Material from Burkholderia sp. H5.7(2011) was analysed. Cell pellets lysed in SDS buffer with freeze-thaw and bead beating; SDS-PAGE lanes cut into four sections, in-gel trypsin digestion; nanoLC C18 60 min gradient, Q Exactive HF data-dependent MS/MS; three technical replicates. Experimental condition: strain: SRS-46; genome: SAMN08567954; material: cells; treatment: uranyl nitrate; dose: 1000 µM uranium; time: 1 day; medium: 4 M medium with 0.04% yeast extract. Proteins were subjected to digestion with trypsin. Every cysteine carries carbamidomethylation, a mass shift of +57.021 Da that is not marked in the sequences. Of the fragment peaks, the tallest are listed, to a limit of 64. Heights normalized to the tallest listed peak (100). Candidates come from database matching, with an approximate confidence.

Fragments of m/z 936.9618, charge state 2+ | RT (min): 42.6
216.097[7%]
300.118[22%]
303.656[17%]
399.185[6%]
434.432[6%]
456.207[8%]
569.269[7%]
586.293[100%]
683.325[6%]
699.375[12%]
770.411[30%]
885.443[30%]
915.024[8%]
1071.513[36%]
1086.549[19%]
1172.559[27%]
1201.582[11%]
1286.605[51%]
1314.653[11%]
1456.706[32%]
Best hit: ESTVGINTWDALPENAR
Certainty: 0.99
Other possibilities: nothing close
Modifications: none; Elemental formula: C80H125N23O29; Monoisotopic mass: 1871.9014 Da; Explained intensity: 84%; Backbone bonds with an ion: 8 of 16; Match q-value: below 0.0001
Fragment annotation: 586.293 -> y5, 699.375 -> y6, 770.411 -> y7, 885.443 -> y8, 1071.513 -> y9, 1172.559 -> y10, 1286.605 -> y11, 1456.706 -> y13, 569.269 -> y5-NH3, 300.118 -> b3-H2O, 399.185 -> b4-H2O, 456.207 -> b5-H2O, 683.325 -> b7-H2O, 216.097 -> internal NT